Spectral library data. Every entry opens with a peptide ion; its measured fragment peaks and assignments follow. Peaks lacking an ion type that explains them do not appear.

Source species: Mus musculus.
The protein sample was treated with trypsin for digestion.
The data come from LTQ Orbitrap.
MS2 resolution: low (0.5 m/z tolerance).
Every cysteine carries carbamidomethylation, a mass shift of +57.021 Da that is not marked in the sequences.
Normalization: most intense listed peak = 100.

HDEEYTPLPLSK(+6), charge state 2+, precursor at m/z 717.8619
Mz 240.2; h 4; ion y(2)+
Mz 253.0; h 13; ion b(2)+
Mz 382.2; h 4; ion b(3)+
Mz 450.2; h 33; ion y(4)+
Mz 511.2; h 13; ion b(4)+
Mz 646.3; h 10; ion a(5)+
Mz 656.3; h 4; ion b(5)-H2O+
Mz 660.4; h 35; ion y(6)+
Mz 661.4; h 8; ion y(6)+ isotope
Mz 674.3; h 22; ion b(5)+
Mz 708.9; h 100; ion prec-H2O++
Mz 757.4; h 11; ion b(6)-H2O+
Mz 758.3; h 4; ion b(6)-H2O+ isotope
Mz 761.4; h 16; ion y(7)+
Mz 775.3; h 26; ion b(6)+
Mz 776.5; h 5; ion b(6)+ isotope
Mz 924.5; h 18; ion y(8)+
Mz 925.4; h 4; ion y(8)+ isotope
Mz 985.4; h 31; ion b(8)+
Mz 986.4; h 12; ion b(8)+ isotope
Mz 1053.6; h 15; ion y(9)+
Mz 1182.6; h 30; ion y(10)+
Mz 1297.6; h 17; ion y(11)+
Est. probability: 99%